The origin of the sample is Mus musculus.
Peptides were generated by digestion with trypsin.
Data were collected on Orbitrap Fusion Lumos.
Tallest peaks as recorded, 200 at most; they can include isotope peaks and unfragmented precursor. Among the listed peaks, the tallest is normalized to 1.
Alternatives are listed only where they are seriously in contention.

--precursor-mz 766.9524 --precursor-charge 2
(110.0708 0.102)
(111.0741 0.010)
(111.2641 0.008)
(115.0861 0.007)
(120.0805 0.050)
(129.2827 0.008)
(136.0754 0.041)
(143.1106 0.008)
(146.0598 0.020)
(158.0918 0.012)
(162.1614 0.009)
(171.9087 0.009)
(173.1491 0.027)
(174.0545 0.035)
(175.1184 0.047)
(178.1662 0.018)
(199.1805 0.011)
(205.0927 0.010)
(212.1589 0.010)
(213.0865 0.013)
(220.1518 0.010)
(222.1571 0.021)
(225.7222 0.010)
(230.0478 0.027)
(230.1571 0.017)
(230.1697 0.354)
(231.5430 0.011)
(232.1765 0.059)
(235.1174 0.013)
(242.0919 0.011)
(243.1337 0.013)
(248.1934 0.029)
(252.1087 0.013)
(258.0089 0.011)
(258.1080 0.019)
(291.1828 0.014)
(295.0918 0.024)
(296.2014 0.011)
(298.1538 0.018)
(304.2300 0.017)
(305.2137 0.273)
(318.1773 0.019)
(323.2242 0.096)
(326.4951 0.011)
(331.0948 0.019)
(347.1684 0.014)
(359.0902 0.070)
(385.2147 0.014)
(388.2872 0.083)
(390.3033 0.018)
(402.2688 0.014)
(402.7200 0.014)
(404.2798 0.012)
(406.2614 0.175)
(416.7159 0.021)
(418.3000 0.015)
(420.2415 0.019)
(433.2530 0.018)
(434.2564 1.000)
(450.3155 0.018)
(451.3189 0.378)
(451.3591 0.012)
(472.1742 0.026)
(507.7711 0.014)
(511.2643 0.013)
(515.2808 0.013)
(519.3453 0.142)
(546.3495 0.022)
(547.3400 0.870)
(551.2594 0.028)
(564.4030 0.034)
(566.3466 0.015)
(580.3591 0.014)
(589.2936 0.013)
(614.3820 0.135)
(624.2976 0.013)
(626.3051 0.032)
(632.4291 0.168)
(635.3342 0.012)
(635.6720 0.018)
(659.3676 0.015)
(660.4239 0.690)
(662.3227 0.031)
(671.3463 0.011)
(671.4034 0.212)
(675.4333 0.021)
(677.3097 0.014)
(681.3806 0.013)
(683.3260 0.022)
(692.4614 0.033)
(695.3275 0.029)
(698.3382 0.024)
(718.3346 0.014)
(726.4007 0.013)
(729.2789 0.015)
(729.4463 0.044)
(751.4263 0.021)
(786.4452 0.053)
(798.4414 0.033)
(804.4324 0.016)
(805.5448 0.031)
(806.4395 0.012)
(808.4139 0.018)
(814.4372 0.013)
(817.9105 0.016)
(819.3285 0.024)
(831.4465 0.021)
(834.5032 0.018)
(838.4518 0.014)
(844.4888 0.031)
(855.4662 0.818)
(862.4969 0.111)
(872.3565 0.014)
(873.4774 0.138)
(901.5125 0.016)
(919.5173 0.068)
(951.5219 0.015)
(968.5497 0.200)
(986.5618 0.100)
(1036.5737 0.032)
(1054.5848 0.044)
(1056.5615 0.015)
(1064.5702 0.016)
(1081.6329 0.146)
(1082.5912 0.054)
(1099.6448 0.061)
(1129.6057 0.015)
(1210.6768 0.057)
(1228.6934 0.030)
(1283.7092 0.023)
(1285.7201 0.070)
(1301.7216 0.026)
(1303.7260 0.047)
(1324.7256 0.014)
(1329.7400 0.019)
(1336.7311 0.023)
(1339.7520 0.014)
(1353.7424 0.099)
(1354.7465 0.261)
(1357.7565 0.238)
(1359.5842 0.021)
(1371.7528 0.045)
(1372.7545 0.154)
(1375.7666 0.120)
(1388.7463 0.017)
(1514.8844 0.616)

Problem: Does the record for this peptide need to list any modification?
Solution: Yes. The peptide carries the following: a TMTpro tag on the N-terminus, oxidation on W4 and a TMTpro tag on K7.

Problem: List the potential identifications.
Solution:
1. (+304.21)-ELLW(+15.99)GYK(+304.21) - 0.90

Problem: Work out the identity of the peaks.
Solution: 136.0754 -> imm(Y), 305.2137 -> intact tag, 406.2614 -> a(1)+, 434.2564 -> b(1)+, 451.3189 -> y(1)+, 519.3453 -> a(2)+, 547.3400 -> b(2)+, 614.3820 -> y(2)+, 632.4291 -> a(3)+, 660.4239 -> b(3)+, 671.4034 -> y(3)+, 834.5032 -> a(4)+, 844.4888 -> b(4)-H2O+, 855.4662 -> y(4)-H2O+, 862.4969 -> b(4)+, 873.4774 -> y(4)+, 901.5125 -> b(5)-H2O+, 919.5173 -> b(5)+, 986.5618 -> y(5)+, 1054.5848 -> a(6)+, 1064.5702 -> b(6)-H2O+, 1082.5912 -> b(6)+, 1099.6448 -> y(6)+

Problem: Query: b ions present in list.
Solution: b1, b2, b3, b4, b5 and b6.

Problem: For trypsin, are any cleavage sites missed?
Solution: Zero missed sites.

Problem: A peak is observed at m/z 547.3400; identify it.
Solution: Peak m/z 547.3400 -> b(2)+: the first 2 residues (EL), charge 1+.

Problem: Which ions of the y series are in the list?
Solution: y1, y2, y3, y4, y5 and y6.